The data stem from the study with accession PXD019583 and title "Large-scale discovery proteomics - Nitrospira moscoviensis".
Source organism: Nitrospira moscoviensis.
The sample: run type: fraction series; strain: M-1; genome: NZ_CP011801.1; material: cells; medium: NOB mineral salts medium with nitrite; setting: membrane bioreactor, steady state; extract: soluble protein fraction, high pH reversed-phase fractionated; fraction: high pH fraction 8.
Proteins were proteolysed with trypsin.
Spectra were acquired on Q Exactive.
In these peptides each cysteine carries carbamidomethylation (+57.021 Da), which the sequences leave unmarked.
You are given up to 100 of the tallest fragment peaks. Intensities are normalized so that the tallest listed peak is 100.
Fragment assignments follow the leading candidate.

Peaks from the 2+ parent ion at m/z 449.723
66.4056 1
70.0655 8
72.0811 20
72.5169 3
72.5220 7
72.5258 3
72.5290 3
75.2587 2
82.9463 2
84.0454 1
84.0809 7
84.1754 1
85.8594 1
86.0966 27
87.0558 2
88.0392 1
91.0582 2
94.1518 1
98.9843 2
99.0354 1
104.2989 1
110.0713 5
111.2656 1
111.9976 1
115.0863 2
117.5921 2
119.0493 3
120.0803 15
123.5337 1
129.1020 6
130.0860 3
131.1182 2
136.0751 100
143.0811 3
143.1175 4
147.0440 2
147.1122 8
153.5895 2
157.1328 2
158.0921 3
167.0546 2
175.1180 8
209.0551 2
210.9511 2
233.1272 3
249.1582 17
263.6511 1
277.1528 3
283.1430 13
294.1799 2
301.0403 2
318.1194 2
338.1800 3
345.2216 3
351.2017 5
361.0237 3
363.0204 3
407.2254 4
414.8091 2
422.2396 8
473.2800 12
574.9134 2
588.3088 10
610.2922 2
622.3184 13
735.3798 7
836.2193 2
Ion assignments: 175.1180 (y1+); 345.2216 (y3+); 473.2800 (y4+); 588.3088 (y5+); 735.3798 (y6+); 158.0921 (y1-NH3+); 283.1430 (a2+); 84.0454 (Imm-Q-NH3); 86.0966 (Imm-L/I); 88.0392 (Imm-D); 120.0803 (Imm-F); 136.0751 (Imm-Y)
Top candidate: YFDQGLR
Estimated probability: 0.99
Not ruled out: none
Mods: none; Elemental formula: C41H59N11O12; Calculated monoisotopic mass: 897.4345 Da; Explained intensity: 51%; Bond coverage: 5 of 6; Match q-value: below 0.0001; Neutral mass: 897.431 Da; Residues whose order the peaks leave open: G5-L6